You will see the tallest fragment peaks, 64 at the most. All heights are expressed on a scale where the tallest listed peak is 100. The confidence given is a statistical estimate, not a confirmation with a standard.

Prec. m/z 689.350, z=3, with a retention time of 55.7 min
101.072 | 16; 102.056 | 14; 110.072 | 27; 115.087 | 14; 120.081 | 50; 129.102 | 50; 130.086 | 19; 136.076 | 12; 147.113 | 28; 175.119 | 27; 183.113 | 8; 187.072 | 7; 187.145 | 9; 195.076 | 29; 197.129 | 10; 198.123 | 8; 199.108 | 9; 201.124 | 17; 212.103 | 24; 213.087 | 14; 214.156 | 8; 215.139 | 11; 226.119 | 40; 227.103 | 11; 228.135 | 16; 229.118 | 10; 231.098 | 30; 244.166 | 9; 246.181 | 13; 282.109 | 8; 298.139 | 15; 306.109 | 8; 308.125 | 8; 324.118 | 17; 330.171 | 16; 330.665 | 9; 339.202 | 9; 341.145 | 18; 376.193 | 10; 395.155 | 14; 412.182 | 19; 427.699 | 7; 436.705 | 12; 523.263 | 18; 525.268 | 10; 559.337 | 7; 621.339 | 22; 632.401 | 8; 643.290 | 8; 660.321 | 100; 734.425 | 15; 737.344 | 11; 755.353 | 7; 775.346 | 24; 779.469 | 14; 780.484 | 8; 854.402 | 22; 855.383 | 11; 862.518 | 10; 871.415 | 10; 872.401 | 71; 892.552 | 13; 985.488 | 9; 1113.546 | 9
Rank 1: NPEAITEVVQLPN[Deamidated]HFSNR, confident, 99%
PTMs: deamidation on N13 | Monoisotopic mass: 2065.0229 Da | Bond coverage: 13 of 17 | Protein: Stanniocalcin-1 (STC1, P52823) | Location: 141-158 | Taxon: Homo sapiens | Residues whose order the peaks leave open: N1-P2, T6-E7, S16-N17
Peak identities:
175.119 → y1
376.193 → y3
523.263 → y4
660.321 → y5
330.665 → y5 2+
775.346 → y6
872.401 → y7
436.705 → y7 2+
985.488 → y8
1113.546 → y9
212.103 → b2
341.145 → b3
412.182 → b4
525.268 → b5
755.353 → b7
643.290 → y5-NH3
855.383 → y7-NH3
427.699 → y7-H2O 2+
195.076 → b2-NH3
324.118 → b3-NH3
395.155 → b4-NH3
737.344 → b7-H2O
187.145 → int. IT-CO
197.129 → int. IT-H2O
199.108 → int. PE-CO
201.124 → int. EV-CO
213.087 → int. PN[Deamidated]
215.139 → int. IT
227.103 → int. PE
228.135 → int. VQ
229.118 → int. EV
231.098 → int. TE
298.139 → int. PEA
339.202 → int. QLP
101.072 → imm Q
102.056 → imm E
110.072 → imm H
120.081 → imm F

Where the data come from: The sample is from Homo sapiens. Sample details: material: cell culture supernatant; extract: secreted protein fraction; treatment: interleukin 1-beta; method: data-dependent LC-MS/MS, Q Exactive, label-free. The digestion used trypsin. Frag. method: HCD.